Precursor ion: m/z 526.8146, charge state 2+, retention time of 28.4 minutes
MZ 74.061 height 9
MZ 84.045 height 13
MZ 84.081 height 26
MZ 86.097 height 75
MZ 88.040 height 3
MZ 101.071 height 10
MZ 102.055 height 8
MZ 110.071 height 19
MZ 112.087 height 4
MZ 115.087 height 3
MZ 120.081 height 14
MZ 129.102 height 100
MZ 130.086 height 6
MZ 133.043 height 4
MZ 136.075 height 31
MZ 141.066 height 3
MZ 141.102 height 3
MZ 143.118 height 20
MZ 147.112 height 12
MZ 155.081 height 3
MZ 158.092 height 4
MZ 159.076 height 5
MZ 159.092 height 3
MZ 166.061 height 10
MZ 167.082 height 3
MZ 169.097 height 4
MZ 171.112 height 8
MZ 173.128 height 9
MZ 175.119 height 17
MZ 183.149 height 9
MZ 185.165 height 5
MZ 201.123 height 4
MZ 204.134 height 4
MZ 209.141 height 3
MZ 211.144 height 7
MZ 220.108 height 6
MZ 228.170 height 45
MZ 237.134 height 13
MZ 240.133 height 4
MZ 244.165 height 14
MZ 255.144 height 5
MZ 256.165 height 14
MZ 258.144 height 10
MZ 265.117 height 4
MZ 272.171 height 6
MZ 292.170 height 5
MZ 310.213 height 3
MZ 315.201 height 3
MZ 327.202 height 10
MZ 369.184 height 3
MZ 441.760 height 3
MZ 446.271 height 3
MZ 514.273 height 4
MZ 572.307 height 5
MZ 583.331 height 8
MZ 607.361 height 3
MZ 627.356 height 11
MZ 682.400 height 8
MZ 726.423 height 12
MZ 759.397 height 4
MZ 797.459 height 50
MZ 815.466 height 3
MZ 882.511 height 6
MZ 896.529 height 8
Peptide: [Carbamidomethyl]-VVAVIQNPR
Confidence: 85%
Elemental formula: C46H81N15O13
Mass error: +0.8 ppm
Matched intensity: 57%
Taxon: Phaeodactylum tricornutum
Neutral mass: 1051.615 Da
Fragment matches:
129.102 a1
86.097 immonium L/I
797.459 y7
228.170 a2
143.118 VA-CO internal
175.119 y1
256.165 b2
84.045 immonium Q-NH3
726.423 y6
627.356 y5
101.071 immonium Q
327.202 b3
171.112 VA internal
896.529 y8
272.171 y2
255.144 y2-NH3
514.273 y4
158.092 y1-NH3
112.087 immonium R-NH3
369.184 y3-NH3

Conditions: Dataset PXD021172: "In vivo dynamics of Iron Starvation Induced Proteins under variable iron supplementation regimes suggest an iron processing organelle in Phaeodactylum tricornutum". Organism: Phaeodactylum tricornutum. Sample conditions: material: cells. Protease for the digest: trypsin. Acquisition was done on Q Exactive Plus.